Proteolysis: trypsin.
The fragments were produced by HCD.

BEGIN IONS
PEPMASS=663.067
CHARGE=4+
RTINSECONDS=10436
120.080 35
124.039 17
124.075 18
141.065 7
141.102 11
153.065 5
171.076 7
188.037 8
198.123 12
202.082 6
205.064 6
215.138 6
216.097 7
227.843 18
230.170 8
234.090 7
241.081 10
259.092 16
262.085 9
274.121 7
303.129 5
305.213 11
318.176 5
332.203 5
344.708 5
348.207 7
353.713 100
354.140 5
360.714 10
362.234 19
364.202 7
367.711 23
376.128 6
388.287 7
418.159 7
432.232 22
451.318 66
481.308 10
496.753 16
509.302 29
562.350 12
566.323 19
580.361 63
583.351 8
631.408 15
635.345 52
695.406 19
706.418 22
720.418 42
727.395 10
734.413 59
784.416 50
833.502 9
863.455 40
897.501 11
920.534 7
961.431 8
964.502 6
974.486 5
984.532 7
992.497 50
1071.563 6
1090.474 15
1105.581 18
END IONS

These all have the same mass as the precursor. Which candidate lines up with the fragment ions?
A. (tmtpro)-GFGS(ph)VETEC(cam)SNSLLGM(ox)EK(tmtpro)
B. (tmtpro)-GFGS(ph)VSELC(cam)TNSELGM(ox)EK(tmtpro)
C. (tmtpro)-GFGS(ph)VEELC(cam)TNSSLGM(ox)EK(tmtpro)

Best fit: C
The matched b and y ions number 10 for A, 9 for B and 13 for C.

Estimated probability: 0.99
Peak assignments: 451.318 (y1), 580.361 (y2), 727.395 (y3), 364.202 (y3^2), 784.416 (y4), 897.501 (y5), 984.532 (y6), 1071.563 (y7), 362.234 (b1), 509.302 (b2), 566.323 (b3), 961.431 (b6), 1090.474 (b7), 562.350 (y2-H2O), 332.203 (y3-CH4SO^2), 720.418 (y4-CH4SO), 833.502 (y5-CH4SO), 920.534 (y6-CH4SO), 635.345 (b4-H3PO4), 734.413 (b5-H3PO4), 863.455 (b6-H3PO4), 992.497 (b7-H3PO4), 1105.581 (b8-H3PO4), 481.308 (a2), 202.082 (internal NS), 205.064 (internal GM(ox)), 216.097 (internal TN), 234.090 (internal C(cam)T-CO), 241.081 (internal EE-H2O), 259.092 (internal EE), 262.085 (internal C(cam)T), 274.121 (internal LC(cam)), 303.129 (internal TNS), 376.128 (internal C(cam)TN), 120.080 (imm(F)), 305.213 (tag ion)